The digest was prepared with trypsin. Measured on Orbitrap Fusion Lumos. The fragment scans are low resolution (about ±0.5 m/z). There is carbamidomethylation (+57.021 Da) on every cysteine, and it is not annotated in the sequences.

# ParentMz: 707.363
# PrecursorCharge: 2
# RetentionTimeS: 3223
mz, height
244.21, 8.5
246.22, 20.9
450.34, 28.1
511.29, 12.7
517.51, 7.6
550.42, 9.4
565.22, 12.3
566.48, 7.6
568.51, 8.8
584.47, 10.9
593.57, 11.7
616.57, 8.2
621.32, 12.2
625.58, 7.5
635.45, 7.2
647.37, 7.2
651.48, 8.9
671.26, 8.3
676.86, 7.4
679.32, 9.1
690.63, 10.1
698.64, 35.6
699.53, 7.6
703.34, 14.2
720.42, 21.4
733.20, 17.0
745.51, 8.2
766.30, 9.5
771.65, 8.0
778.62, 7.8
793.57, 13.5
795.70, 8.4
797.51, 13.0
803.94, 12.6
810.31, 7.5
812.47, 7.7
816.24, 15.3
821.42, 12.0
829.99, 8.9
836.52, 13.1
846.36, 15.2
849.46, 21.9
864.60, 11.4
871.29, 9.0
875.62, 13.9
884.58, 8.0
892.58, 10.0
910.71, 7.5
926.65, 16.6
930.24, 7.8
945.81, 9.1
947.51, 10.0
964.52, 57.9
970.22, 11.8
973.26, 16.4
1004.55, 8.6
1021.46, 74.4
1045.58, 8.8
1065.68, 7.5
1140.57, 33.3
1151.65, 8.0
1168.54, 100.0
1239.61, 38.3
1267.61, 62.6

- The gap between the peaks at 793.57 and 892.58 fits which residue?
  A residue mass of 99.07, that of valine (V), matches the observed gap of 99.01.

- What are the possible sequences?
  - RFSMVVEDGFVK, 99%

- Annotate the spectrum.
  [(246.22, "y2"), (450.34, "y4"), (511.29, "b9(2+)"), (565.22, "y5"), (621.32, "b5"), (698.64, "p-H2O(2+)"), (703.34, "b6-NH3"), (720.42, "b6"), (793.57, "y7"), (821.42, "a7"), (849.46, "b7"), (892.58, "y8"), (947.51, "b8-NH3"), (964.52, "b8"), (1004.55, "b9-NH3"), (1021.46, "b9"), (1140.57, "a10"), (1168.54, "b10"), (1239.61, "a11 or y11-H2O"), (1267.61, "b11")]

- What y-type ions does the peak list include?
  y2, y4, y5, y7 and y8.

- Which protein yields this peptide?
  Peroxiredoxin-5 (PRDX5, A0A6J0UH51), residues 172 to 183.

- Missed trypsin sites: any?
  The chain stayed uncut after R1, which makes 1.